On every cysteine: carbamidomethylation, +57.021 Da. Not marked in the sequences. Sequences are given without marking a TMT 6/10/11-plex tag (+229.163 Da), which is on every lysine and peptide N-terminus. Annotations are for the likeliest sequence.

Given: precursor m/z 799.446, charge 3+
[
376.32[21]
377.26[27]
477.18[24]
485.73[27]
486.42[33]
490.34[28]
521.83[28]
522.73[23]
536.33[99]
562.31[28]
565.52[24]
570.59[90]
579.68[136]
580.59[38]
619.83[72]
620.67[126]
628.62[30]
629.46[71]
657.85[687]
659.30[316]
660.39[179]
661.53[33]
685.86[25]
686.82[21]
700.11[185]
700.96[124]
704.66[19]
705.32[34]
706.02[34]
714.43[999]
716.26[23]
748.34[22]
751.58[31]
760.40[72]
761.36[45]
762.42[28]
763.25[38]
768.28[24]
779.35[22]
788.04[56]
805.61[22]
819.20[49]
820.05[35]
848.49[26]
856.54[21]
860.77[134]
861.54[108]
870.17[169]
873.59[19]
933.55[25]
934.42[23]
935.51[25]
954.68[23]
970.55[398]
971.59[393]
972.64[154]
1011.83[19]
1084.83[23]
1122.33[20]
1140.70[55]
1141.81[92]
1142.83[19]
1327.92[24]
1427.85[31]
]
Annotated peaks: 376.32 (y(1)), 562.31 (y(3)), 659.30 (y(4)), 760.40 (y(5)), 873.59 (y(6)), 970.55 (y(7)), 1140.70 (y(9)), 620.67 (y(10)^2), 377.26 (b(1)), 490.34 (b(2)), 933.55 (b(5)), 579.68 (b(7)^2), 819.20 (b(12)^2), 856.54 (y(6)-NH3), 860.77 (b(13)-H2O^2), 570.59 (y(9)^2 or b(7)-H2O^2), 660.39 (y(4) M+1), 761.36 (y(5) M+1)
Peptide matches: {"FLPCWHSVGLPLTPGEK": "firm"}
PTMs: only the fixed ones | Elemental formula: C107[13C]8H176N24[15N]2O27S | Monoisotopic mass: 2395.3128 Da | Matched intensity: 30% | Backbone bonds with an ion: 11 of 16 | From protein: phosphoenolpyruvate carboxykinase (GTP) (PAPYR_1883, A0ABQ8UUK3) | Residues: 231-247 | Observed mass: 2395.316 Da | Peptide ends: one end was not made by the enzyme | Order not fixed by the main ion series: P3-W5, H6-S7, G9-L10, G15-E16

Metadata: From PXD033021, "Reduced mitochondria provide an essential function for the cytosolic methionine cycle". Material from Paratrimastix pyriformis was analysed. Experimental condition: material: cells; tmt channels: differential centrifugation subcellular fractions (LOPIT). Proteins were proteolysed with trypsin. Spectra from Orbitrap Fusion, fragmentation method CID. Low-resolution MS/MS; allow 0.5 m/z on fragment masses.